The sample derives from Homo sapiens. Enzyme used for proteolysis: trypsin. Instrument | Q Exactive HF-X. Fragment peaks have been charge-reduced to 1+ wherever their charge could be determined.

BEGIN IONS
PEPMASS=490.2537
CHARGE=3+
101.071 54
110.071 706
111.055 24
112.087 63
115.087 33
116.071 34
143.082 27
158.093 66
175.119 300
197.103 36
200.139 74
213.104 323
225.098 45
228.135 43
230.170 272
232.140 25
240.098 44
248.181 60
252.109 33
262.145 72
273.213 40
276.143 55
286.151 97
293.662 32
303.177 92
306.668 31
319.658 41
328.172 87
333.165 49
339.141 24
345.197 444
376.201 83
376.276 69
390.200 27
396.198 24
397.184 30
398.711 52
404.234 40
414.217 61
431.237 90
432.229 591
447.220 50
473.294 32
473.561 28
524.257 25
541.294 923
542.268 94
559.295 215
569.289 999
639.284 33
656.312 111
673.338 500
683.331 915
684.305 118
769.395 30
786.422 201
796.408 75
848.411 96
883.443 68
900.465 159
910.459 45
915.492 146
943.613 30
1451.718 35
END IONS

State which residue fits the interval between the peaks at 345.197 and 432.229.
The two peaks differ by 87.032; this matches serine (S), residue mass 87.032.

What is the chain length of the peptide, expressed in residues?
The peptide is 10 residues long.

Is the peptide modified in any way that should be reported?
Modified: yes (a TMT 6/10/11-plex tag on the N-terminus and deamidation on N1).

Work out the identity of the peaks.
Q immonium = 101.071; H immonium = 110.071; R-17 immonium = 112.087; y1-17 = 158.093; y1 = 175.119; internal SH-28 = 197.103; internal NL-28 = 200.139; internal SH = 225.098; internal NL = 228.135; whole tag = 230.170; internal HN = 252.109; b3-18^2 = 276.143; y2-17 = 286.151; y2 = 303.177; b4-18^2 = 333.165; internal SHN = 339.141; b1 = 345.197; b5-17^2 = 390.200; b5^2 = 398.711; a2 = 404.234; b2-18 = 414.217; y3 = 431.237; b2 = 432.229; b6-17^2 = 447.220; a3 = 541.294; y4-17 = 542.268; y4 = 559.295; b3 = 569.289; y5-17 = 656.312; y5 = 673.338; b4 = 683.331; y6-17 = 769.395; y6 = 786.422; b5 = 796.408; y7-17 = 883.443; y7 = 900.465; b6 = 910.459

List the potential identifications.
(+229.16)-N(+0.98)SHNLNQQQR
Conf.: high, 99%
Other contenders: -

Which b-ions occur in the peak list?
b1, b2, b3, b4, b5 and b6.

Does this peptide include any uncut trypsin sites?
Zero missed sites.

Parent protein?
Vacuolar protein sorting-associated protein 8 homolog (VPS8, Q8N3P4), residues 1130 to 1139.